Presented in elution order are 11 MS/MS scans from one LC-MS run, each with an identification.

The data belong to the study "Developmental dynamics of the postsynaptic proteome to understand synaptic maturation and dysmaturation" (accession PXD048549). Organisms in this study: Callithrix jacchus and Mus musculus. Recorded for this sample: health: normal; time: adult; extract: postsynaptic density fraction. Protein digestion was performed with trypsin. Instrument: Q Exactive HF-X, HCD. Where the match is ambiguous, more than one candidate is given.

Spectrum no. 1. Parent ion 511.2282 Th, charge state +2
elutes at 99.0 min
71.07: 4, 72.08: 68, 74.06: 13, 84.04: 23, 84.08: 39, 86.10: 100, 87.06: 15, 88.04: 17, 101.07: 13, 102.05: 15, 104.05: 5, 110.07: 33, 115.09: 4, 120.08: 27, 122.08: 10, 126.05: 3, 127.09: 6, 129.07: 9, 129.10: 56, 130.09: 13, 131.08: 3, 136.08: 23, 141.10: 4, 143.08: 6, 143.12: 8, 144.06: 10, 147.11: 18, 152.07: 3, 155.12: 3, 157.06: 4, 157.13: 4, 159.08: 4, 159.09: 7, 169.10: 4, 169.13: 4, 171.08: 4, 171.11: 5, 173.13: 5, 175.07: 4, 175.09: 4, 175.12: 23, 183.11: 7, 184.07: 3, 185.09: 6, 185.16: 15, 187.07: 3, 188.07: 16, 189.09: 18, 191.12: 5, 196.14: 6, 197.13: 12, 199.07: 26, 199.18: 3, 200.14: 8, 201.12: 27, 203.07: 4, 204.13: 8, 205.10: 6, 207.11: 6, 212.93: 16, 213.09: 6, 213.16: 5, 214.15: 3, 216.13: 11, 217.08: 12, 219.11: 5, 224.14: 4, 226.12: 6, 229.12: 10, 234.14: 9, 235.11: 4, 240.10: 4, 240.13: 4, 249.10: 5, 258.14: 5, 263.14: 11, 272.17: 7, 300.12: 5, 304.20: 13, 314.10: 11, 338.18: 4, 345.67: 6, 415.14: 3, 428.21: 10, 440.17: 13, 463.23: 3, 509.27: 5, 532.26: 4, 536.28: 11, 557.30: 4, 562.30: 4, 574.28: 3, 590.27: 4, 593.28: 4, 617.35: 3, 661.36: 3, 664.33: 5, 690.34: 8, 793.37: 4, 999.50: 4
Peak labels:
129.10: y(1)-H2O
84.08: Imm-K-NH3
199.07: b(2)-H2O
84.04: Imm-E-H2O
189.09: a(2)
147.11: y(1)
88.04: Imm-D
102.05: Imm-E
101.07: Imm-Q
130.09: y(1)-NH3
217.08: b(2)
216.13: y(2)-H2O
314.10: b(3)-H2O
234.14: y(2)
690.34: y(6)
345.67: y(6)++
Candidates: {"SEDQEQASK": 0.90}
Theoretical neutral mass: 1020.4360 Da
Precursor mass error: +5.7 ppm

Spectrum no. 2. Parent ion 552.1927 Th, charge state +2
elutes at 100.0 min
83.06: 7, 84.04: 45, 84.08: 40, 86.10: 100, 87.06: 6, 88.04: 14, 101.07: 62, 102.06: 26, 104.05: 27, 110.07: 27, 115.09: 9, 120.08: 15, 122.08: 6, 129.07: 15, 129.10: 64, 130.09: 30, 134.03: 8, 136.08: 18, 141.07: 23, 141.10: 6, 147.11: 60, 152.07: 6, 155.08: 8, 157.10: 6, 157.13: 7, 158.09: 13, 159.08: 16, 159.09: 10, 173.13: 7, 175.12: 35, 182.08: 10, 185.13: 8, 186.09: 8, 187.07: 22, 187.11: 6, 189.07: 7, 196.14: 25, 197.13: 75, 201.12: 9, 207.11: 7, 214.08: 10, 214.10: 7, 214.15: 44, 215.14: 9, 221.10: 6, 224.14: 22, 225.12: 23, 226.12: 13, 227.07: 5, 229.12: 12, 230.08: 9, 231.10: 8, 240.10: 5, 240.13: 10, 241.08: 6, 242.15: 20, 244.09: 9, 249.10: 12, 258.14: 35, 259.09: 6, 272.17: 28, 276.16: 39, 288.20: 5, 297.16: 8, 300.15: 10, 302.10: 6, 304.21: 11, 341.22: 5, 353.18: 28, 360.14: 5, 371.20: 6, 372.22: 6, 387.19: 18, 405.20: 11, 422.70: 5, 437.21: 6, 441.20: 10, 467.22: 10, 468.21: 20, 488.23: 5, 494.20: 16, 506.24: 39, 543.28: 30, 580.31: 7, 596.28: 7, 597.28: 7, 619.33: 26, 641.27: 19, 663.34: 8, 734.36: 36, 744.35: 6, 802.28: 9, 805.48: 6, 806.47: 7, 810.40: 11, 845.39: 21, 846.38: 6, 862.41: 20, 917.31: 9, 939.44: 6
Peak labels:
175.12: y(1)
187.07: b(2)
641.27: y(5)
494.20: y(4)
159.08: a(2)
120.08: Imm-F
88.04: Imm-D
158.09: y(1)-NH3
917.31: y(7)
802.28: y(6)
302.10: b(3)
Candidates: {"ADDC(cm)FC(cm)ASR": 0.90}
Theoretical neutral mass: 1102.3696 Da
Precursor mass error: +1.2 ppm
Looks chimeric with: QLQDLTEEK/2 at m/z 552.28, with y(1) 147.11, b(2) 242.15, y(2) 276.16, y(3) 405.20, y(4) 506.24, y(5) 619.33, y(6) 734.36, y(7) 862.41

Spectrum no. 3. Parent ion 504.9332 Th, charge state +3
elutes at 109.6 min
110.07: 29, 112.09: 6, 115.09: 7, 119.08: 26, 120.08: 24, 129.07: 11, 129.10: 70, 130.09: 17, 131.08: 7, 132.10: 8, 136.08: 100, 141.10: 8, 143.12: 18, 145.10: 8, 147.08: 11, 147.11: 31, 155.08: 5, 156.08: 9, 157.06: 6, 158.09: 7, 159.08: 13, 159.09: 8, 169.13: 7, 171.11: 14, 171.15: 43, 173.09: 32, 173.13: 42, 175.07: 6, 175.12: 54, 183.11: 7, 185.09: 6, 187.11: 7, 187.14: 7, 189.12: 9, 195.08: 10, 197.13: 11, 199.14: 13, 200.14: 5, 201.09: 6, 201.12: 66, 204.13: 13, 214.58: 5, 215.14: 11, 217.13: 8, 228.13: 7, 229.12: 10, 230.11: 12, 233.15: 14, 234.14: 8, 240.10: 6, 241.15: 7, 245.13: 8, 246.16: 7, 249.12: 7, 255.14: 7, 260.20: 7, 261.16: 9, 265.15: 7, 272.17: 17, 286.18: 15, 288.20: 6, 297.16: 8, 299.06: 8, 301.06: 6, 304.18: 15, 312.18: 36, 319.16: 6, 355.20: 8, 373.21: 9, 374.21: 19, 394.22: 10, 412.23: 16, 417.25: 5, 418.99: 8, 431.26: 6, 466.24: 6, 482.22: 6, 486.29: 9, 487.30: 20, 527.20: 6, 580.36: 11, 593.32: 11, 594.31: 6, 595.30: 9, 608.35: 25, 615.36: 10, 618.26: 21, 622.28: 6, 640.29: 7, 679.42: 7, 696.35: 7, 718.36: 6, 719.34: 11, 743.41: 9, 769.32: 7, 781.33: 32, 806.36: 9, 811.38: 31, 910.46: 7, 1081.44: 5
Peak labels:
129.10: y(1)-H2O
147.11: y(1)
608.35: b(6)
130.09: y(1)-NH3
412.23: b(4)
580.36: a(6)
719.34: y(6)
394.22: b(4)-H2O
806.36: y(7)
261.16: y(2)
131.08: y(2)++
255.14: b(5)++
112.09: Imm-R-NH3
622.28: y(5)
Candidates: {"RAPSPVVSPTEMNK": 0.90}
Theoretical neutral mass: 1511.7766 Da
Precursor mass error: +0.8 ppm

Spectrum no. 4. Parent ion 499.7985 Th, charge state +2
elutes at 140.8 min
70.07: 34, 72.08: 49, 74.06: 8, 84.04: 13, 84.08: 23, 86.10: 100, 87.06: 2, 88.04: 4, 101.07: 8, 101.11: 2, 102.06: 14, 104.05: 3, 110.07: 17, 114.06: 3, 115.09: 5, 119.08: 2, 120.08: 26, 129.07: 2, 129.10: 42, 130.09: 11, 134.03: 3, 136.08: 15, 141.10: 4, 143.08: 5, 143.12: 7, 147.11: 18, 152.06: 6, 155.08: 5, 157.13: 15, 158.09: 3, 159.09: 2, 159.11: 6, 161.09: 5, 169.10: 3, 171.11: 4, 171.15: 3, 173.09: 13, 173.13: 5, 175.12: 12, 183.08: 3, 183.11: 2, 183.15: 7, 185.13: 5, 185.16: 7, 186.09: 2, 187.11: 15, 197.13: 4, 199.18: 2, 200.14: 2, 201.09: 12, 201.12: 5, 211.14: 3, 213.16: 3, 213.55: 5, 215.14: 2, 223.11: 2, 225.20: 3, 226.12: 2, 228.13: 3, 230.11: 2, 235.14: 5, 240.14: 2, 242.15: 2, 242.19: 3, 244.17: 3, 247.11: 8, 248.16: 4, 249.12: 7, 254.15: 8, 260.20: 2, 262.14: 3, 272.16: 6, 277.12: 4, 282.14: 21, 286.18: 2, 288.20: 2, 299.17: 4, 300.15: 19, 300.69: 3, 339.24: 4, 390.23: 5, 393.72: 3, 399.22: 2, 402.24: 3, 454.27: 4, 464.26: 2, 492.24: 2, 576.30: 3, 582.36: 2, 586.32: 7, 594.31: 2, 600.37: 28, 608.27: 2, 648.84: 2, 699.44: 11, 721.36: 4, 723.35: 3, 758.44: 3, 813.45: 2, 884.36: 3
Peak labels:
86.10: Imm-L/I
72.08: Imm-V
129.10: y(1)-H2O
70.07: Imm-P
600.37: y(5)
84.08: Imm-K-NH3
282.14: b(3)-H2O
300.15: b(3)
147.11: y(1)
187.11: internal SV
173.09: a(2)
201.09: b(2)
130.09: y(1)-NH3
699.44: y(6)
183.15: internal PL-CO
159.11: internal SV-CO
272.16: a(3)
390.23: y(3)
197.13: internal VP
339.24: internal PLK
454.27: internal PLKD
88.04: Imm-D
211.14: internal PL
114.06: b(1)
183.08: b(2)-H2O
262.14: y(2)
169.10: internal SV-H2O
242.19: internal LK
300.69: y(5)++
399.22: b(4)
101.11: Imm-K
286.18: internal SVV
582.36: y(5)-H2O
Candidates: {"(ac)-ASVVPLKDK": 0.99}
Theoretical neutral mass: 997.5808 Da
Precursor mass error: +1.7 ppm

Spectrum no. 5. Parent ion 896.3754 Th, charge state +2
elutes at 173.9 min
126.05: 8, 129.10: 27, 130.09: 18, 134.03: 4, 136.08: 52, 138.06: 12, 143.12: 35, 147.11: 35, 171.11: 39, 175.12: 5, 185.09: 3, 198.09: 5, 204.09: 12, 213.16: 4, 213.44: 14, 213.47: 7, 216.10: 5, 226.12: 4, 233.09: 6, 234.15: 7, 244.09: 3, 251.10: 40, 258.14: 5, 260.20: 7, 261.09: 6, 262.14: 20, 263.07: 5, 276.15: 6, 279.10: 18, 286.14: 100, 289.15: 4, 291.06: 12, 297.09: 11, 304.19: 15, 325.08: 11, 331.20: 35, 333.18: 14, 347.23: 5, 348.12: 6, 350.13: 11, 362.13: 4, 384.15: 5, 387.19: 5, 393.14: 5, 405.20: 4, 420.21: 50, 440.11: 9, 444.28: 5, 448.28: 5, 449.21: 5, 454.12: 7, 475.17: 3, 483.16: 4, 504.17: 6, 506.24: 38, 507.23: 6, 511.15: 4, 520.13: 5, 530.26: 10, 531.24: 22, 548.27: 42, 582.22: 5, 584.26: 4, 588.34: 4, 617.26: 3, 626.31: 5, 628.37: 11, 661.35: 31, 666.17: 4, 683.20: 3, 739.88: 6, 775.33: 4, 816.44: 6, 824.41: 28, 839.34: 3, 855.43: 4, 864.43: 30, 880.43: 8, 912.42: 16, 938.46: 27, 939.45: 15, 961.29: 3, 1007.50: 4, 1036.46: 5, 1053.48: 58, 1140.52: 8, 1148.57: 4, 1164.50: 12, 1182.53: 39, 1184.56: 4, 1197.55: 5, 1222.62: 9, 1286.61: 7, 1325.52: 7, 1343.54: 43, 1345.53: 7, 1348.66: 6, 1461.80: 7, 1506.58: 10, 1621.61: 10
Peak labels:
286.14: b(3)
1053.48: y(9)
136.08: Imm-Y
1343.54: y(11)
251.10: internal DY-CO
171.11: b(2)
1182.53: y(10)
147.11: y(1)
143.12: a(2)
661.35: y(6)
824.41: y(7)
938.46: y(8)
129.10: y(1)-H2O
262.14: y(2)
279.10: internal DY
130.09: y(1)-NH3
291.06: internal C(cm)E
297.09: internal YC(cm)-CO
325.08: internal YC(cm)
350.13: internal ADY
1621.61: y(13)
440.11: internal DYC(cm)
1325.52: y(11)-H2O
454.12: internal YC(cm)E
263.07: internal C(cm)E-CO
520.13: internal C(cm)EDN
1036.46: y(9)-NH3
449.21: b(4)
258.14: a(3)
393.14: internal DNY
511.15: internal ADYC(cm)
Candidates: {"VADYC(cm)EDNYVQATDK": 0.85, "something else": 0.15}
Theoretical neutral mass: 1790.7305 Da
Precursor mass error: +3.2 ppm

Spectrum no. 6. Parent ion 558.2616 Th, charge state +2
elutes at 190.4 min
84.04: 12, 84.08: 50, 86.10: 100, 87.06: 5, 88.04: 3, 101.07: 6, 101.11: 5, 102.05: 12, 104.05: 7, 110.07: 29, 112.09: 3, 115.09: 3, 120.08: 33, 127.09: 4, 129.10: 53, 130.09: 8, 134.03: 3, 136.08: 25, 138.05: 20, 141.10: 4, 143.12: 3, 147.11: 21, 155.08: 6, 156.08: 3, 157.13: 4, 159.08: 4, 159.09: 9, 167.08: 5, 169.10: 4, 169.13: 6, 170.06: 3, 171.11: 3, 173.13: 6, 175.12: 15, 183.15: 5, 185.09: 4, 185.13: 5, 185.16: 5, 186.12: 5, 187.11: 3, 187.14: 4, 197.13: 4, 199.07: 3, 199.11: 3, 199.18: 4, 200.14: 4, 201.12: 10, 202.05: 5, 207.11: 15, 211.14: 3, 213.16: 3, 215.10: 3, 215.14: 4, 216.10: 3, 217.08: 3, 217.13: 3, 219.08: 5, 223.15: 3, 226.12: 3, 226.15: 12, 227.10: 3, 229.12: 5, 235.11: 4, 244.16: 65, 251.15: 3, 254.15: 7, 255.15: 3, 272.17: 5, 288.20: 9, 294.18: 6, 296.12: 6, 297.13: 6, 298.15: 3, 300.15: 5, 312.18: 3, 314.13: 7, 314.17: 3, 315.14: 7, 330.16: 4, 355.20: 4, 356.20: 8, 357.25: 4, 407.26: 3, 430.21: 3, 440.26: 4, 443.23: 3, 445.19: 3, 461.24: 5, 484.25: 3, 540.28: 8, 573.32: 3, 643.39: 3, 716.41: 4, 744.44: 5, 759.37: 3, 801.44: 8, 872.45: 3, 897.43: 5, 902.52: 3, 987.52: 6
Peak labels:
86.10: Imm-L/I
129.10: y(1)-H2O
84.08: Imm-K-NH3
120.08: Imm-F
147.11: y(1)
130.09: y(1)-NH3
104.05: Imm-M
155.08: b(2)-CH4SO
294.18: y(2)
219.08: b(2)
897.43: y(7)
101.11: Imm-K
330.16: internal TDI
88.04: Imm-D
407.26: y(3)
Candidates: {"AM(ox)C(cm)TDILFK": 0.95}
Theoretical neutral mass: 1114.5039 Da
Precursor mass error: +4.3 ppm

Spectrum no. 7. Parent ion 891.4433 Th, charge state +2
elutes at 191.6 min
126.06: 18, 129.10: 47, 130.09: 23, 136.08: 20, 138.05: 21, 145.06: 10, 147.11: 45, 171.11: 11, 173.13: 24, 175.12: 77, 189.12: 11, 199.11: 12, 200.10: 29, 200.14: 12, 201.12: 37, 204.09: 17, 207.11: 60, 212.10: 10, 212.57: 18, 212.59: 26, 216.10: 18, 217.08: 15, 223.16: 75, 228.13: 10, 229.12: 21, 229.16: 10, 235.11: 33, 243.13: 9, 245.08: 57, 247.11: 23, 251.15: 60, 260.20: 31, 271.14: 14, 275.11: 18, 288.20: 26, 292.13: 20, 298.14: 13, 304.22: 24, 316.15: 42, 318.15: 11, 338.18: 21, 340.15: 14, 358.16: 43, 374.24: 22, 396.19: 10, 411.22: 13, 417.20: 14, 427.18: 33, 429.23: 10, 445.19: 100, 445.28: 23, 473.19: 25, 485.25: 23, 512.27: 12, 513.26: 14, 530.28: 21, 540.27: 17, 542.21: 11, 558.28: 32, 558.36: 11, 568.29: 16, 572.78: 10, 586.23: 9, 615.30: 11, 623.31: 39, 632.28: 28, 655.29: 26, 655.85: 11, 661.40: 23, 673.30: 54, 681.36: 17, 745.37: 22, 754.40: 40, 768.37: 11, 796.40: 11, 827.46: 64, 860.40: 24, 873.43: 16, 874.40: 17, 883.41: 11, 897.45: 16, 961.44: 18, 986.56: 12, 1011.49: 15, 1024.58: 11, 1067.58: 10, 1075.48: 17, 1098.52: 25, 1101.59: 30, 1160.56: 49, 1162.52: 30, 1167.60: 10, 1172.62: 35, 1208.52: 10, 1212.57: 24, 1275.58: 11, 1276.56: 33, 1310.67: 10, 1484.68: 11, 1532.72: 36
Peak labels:
129.10: y(1)-H2O
147.11: y(1)
754.40: y(14)++
1172.62: y(11)
260.20: y(2)
1101.59: y(10)
130.09: y(1)-NH3
247.11: a(2)
445.28: y(4)
374.24: y(3)
275.11: b(2)
986.56: y(9)
558.36: y(5)
Candidates: {"LC(cm)PTHADSLNNLANIK": 0.90}
Theoretical neutral mass: 1780.8778 Da
Precursor mass error: -3.2 ppm
Looks chimeric with: SFGSQNSNTDIM(ox)FYR/2 at m/z 891.89, with y(1) 175.12, b(2) 235.11, b(3) 292.13, y(2) 338.18, y(3) 485.25, y(4) 632.28, y(5) 745.37, y(6) 860.40, y(7) 961.44, y(8) 1075.48, y(9) 1162.52, y(10) 1276.56

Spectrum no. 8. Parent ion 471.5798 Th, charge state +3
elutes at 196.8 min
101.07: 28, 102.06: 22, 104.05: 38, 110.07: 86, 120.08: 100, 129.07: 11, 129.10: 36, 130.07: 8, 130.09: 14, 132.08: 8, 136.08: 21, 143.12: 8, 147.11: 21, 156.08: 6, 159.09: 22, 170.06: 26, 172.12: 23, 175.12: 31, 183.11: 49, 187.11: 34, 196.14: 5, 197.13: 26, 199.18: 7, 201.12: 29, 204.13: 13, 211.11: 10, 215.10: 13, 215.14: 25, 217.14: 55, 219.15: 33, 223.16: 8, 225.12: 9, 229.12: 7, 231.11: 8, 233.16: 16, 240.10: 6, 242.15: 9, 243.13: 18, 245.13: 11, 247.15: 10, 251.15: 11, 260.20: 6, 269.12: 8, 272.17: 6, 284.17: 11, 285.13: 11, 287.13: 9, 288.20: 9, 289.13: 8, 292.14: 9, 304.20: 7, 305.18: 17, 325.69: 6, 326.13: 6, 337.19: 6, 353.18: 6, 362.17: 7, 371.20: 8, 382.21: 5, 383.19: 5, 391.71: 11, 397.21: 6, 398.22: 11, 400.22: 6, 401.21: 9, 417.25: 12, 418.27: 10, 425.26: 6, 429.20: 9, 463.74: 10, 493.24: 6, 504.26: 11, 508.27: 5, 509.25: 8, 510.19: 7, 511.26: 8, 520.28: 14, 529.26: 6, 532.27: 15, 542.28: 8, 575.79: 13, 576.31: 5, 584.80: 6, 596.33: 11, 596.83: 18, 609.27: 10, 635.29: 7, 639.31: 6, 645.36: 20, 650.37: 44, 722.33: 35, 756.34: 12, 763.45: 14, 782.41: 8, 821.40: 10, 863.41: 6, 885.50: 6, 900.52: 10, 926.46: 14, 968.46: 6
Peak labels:
110.07: Imm-H
217.14: a(2)
104.05: Imm-M
175.12: y(1)
102.06: Imm-E
645.36: y(5)
532.27: y(4)
926.46: y(8)
520.28: y(9)++
575.79: y(10)-H2O++
417.25: y(3)
391.71: y(6)++
245.13: b(2)
463.74: y(8)++
287.13: y(2)-NH3
782.41: y(6)
400.22: y(3)-NH3
584.80: y(10)++
Candidates: {"MLELGSHLDLER": 0.99}
Theoretical neutral mass: 1411.7129 Da
Precursor mass error: +3.3 ppm

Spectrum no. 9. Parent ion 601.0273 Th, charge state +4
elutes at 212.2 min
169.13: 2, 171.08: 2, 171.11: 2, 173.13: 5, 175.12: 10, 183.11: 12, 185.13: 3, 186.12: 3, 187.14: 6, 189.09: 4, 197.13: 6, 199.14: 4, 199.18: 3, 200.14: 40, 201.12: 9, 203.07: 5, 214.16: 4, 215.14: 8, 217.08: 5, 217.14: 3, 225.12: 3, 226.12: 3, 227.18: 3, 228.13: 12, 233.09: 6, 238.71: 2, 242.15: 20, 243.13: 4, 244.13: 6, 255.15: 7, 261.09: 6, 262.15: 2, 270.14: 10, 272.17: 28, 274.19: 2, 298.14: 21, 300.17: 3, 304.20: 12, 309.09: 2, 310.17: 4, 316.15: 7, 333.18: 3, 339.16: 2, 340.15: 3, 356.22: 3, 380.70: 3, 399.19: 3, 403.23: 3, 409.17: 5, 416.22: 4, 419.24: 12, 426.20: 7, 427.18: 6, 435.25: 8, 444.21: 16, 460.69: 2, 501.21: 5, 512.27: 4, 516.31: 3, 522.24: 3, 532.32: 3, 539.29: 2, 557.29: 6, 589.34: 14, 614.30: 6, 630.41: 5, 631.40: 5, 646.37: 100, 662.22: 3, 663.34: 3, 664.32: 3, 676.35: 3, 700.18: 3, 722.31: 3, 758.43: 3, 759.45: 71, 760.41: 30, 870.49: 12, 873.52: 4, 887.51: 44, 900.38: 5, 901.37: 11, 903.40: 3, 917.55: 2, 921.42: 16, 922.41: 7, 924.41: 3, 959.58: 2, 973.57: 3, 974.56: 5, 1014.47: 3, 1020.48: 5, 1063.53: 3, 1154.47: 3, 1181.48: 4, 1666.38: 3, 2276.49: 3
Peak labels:
200.14: a(2)
760.41: y(6)
444.21: b(4)
921.42: y(7)
228.13: b(2)
426.20: b(4)-H2O
427.18: b(4)-NH3
557.29: b(5)
1020.48: y(8)
1181.48: y(9)
663.34: y(5)
380.70: y(6)++
539.29: b(5)-H2O
Candidates: {"NLTDLGKFC(cm)GLC(cm)VC(cm)PC(cm)NKLK": 0.90}
Theoretical neutral mass: 2400.0834 Da
Precursor mass error: -1.4 ppm

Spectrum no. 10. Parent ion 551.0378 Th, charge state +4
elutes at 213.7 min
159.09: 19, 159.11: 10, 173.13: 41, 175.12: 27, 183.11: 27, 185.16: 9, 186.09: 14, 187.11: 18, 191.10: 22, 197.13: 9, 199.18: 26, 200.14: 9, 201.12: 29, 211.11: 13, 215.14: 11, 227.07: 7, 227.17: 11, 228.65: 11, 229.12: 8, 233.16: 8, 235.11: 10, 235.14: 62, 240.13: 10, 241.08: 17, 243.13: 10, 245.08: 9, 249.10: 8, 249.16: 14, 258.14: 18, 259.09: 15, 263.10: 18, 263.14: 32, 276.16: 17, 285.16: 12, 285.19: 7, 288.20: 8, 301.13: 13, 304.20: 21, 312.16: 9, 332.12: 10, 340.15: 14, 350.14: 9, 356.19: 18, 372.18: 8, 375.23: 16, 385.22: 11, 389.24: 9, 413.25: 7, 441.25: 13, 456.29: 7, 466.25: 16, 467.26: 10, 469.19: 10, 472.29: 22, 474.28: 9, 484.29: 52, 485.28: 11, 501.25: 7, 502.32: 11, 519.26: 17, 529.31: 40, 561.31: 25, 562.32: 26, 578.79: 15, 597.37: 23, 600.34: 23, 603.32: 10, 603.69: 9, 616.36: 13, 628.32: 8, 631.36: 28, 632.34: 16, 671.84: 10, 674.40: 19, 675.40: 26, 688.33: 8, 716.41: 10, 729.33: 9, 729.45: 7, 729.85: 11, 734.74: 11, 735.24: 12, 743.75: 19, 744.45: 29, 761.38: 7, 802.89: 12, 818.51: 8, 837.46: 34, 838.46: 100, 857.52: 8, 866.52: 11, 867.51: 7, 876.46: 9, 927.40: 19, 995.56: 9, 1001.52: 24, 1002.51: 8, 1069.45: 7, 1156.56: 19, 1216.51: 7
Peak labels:
484.29: b(5)
744.45: b(7)
183.11: b(2)-NH3
597.37: b(6)
1156.56: y(9)
258.14: y(2)-H2O
276.16: y(2)
578.79: y(9)++
616.36: y(5)
285.16: internal GQV
802.89: y(13)++
866.52: y(7)
502.32: y(4)
385.22: b(4)
332.12: internal FDS-H2O
671.84: y(11)++
240.13: b(3)-NH3
467.26: b(5)-NH3
350.14: internal FDS
389.24: y(3)
995.56: y(8)
200.14: b(2)
628.32: y(10)++
456.29: a(5)
413.25: internal KGQV
729.45: y(6)
Candidates: {"AKGQVLFDSVC(cm)EHLNLLEK": 0.99}
Theoretical neutral mass: 2200.1198 Da
Precursor mass error: +1.0 ppm
Looks chimeric with: VYYLSWLR/2 at m/z 550.30, with y(1) 175.12, b(2) 263.14, y(2) 288.20, y(3) 474.28, y(4) 561.31, y(5) 674.40, y(6) 837.46

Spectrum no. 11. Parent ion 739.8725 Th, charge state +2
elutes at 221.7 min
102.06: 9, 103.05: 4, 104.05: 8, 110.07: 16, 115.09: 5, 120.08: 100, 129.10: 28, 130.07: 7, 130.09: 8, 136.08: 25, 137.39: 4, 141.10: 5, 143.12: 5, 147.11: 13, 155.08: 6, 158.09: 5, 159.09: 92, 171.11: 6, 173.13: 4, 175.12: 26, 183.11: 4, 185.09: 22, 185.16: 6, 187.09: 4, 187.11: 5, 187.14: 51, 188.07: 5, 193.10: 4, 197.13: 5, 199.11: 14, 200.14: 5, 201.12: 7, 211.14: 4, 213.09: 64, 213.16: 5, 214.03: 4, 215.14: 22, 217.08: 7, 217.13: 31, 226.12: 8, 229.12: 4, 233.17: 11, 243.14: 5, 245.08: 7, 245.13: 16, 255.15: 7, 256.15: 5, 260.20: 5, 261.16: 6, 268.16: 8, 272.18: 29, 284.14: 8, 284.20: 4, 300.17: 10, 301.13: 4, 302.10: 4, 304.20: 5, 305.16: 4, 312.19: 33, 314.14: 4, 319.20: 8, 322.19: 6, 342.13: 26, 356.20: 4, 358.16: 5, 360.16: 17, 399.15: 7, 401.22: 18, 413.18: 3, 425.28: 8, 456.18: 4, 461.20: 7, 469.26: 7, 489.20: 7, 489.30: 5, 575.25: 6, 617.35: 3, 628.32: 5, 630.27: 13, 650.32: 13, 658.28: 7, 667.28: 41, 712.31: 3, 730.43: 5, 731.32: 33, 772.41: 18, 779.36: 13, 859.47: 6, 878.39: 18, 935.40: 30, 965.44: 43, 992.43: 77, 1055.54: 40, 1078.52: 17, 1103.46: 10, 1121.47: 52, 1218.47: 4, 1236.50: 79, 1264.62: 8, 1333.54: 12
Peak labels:
159.09: Imm-W
187.14: a(2)
965.44: y(8)
129.10: y(1)-H2O
215.14: b(2)
401.22: b(3)
1078.52: y(9)
650.32: y(6)
147.11: y(1)
779.36: y(7)
102.06: Imm-E
319.20: y(3)
130.09: y(1)-NH3
201.12: y(2)-NH3
489.30: y(5)
197.13: b(2)-H2O
Candidates: {"TLWIWEC(cm)GLTAK": 0.99}
Theoretical neutral mass: 1477.7275 Da
Precursor mass error: +2.0 ppm
Looks chimeric with: FPDEGGFTC(cm)FFR/2 at m/z 740.81, with y(1) 175.12, b(2) 245.13, y(2) 322.19, b(3) 360.16, y(3) 469.26, b(4) 489.20, y(4) 630.27, y(5) 731.32, y(6) 878.39, y(7) 935.40, y(8) 992.43, y(9) 1121.47, y(10) 1236.50, y(11) 1333.54